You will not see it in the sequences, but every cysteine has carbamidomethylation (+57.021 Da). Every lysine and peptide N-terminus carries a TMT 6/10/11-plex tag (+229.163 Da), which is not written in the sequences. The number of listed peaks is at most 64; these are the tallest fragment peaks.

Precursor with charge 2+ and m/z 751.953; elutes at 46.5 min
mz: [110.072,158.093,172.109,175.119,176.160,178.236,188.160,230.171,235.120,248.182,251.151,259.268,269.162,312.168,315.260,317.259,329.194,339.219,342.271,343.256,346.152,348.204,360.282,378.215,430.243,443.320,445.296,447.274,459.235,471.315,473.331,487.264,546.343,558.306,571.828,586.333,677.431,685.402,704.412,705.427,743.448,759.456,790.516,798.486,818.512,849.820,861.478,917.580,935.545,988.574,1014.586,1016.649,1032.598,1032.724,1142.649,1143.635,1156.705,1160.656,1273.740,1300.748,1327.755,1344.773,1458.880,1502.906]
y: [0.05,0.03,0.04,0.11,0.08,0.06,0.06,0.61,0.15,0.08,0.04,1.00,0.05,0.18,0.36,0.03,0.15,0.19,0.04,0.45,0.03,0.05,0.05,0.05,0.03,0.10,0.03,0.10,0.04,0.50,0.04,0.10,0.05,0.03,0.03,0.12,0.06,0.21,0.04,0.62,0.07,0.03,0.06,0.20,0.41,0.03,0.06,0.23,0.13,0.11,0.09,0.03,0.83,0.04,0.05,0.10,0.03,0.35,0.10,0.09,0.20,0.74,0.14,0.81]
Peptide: IQPHLVVGTPGR, probability 0.99
Elemental formula: C65[13C]4H116N19[15N]O17
Monoisotopic mass: 1501.8932 Da
Share of listed intensity explained: 68%
Cleavages seen: 10 of 11
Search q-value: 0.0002
Organism: Bacillus subtilis
Neutral mass: 1501.891 Da
Matched peaks: y10 at 1032.598, p at 1502.906, b4 at 705.427, tag ion at 230.171, b2 at 471.315, b1 at 343.256, b5 at 818.512, a1 at 315.260, y11 at 1160.656, b6 at 917.580, y7 at 685.402, y8 at 798.486, y3-NH3 at 312.168, int(PH) at 235.120, y3 at 329.194, y9 at 935.545, y6 at 586.333, y1 at 175.119, y5 at 487.264, a2 at 443.320, int(PHLV) at 447.274, y11-NH3 at 1143.635, y10-H2O at 1014.586, p-NH3++ at 743.448, a5 at 790.516, a4 at 677.431, immonium H at 110.072, int(PHLVV) at 546.343, int(PHL) at 348.204, y11-H2O at 1142.649, int(HL) at 251.151, y11-H2O++ at 571.828, b9-H2O at 1156.705, b7 at 1016.649, y1-NH3 at 158.093, y4 at 430.243

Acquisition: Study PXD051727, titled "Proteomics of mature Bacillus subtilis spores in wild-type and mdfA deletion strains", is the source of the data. Source species: Bacillus subtilis PY79. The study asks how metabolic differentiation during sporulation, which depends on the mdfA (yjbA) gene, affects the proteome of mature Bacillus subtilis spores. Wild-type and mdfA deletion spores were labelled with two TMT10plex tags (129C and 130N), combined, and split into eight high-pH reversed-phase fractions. Proteolytic enzyme: trypsin. Instrument | Orbitrap Fusion.